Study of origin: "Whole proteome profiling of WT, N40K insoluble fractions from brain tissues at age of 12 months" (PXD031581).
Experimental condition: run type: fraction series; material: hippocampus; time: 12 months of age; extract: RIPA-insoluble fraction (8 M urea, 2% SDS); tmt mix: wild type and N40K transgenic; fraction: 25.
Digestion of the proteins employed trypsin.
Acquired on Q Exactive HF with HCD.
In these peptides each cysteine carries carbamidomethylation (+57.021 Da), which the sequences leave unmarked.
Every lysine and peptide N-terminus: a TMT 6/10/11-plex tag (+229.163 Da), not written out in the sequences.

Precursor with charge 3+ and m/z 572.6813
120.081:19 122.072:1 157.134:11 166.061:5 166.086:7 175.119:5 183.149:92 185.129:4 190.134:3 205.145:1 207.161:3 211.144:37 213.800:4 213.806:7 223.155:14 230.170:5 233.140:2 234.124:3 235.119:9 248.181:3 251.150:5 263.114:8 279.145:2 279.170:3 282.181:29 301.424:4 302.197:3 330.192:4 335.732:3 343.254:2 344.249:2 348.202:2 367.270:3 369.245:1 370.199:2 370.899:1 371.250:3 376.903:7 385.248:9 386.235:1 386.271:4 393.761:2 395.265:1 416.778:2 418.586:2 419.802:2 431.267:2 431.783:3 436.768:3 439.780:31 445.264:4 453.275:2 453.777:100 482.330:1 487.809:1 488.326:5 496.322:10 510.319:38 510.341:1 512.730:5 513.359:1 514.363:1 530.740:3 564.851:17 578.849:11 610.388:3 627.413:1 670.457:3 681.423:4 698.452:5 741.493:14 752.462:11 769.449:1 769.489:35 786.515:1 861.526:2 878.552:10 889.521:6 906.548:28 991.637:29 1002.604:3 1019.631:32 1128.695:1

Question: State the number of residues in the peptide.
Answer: 13 residues in total.

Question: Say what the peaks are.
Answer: y1 +F 166.09 | y2 +I 279.17 | b1 +R 386.27 | b3 +LQ 627.41 | b4 +A 698.45 | b5 +A 769.49 | b5++ 385.25 | b6 +H 906.55 | b6++ 453.78 | b7 +L 1019.63 | b7++ 510.32 | b8++ +H 578.85 | b2-NH3 482.33 | b3-NH3 610.39 | b4-NH3 681.42 | b5-NH3 752.46 | b6-NH3 889.52 | b6-NH3++ 445.26 | b7-NH3 1002.60 | a4 670.46 | a5 741.49 | a6 878.55 | a7 991.64 | internal IA-CO 157.13 | internal PI-CO 183.15 | internal IA 185.13 | internal PI 211.14 | internal HL-CO 223.16 | internal HP 235.12 | internal HL 251.15 | internal PIA 282.18 | internal LHP 348.20 | internal PIAI 395.27 | Imm-F 120.08 | intact tag 230.17

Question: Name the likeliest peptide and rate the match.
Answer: RLQAAHLHPIAIF
Certainty: very strong, 99%
Runners-up: n/a

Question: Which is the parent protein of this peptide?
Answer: Disks large homolog 4 (Dlg4, Q62108), residues 637 to 649.